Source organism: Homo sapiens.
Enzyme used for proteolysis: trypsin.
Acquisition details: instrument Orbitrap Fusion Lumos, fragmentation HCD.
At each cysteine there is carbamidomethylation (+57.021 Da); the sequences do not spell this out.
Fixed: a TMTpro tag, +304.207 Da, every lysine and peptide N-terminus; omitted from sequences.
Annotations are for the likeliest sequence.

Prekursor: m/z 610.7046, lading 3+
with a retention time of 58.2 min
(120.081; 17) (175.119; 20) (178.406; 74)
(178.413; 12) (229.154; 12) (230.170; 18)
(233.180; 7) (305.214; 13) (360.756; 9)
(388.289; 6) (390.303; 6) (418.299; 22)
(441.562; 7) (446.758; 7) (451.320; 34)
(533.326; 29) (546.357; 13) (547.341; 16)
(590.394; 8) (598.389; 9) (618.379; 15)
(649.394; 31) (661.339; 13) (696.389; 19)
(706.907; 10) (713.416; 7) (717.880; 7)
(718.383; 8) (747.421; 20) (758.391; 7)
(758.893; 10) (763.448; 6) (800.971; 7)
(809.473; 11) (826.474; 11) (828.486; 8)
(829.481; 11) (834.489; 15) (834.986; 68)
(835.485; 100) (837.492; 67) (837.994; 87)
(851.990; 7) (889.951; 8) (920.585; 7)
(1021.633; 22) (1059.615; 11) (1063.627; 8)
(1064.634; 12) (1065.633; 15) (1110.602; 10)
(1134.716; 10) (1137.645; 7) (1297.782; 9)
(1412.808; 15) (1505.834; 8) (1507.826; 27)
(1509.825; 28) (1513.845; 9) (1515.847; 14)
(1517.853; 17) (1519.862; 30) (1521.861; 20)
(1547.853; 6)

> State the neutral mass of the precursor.
M = (m/z − 1.00728) × 3 = 1829.092 Da.

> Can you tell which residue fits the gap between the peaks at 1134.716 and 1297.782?
The two peaks differ by 163.066; this matches tyrosine (Y), residue mass 163.063.

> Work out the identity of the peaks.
{"y1": 175.119, "y3++": 360.756, "y5": 920.585, "y6": 1021.633, "y7": 1134.716, "y8": 1297.782, "y8++": 649.394, "y9": 1412.808, "y9++": 706.907, "b1": 418.299, "b2": 533.326, "b3": 696.389, "b4": 809.473, "b7": 1110.602, "y2-NH3": 590.394, "a1": 390.303, "cleaved tag": 305.214}

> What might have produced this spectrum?
1. LDYITAEIKR | secure

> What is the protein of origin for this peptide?
Prefoldin subunit 6 (PFDN6, O15212), residues 80 to 89.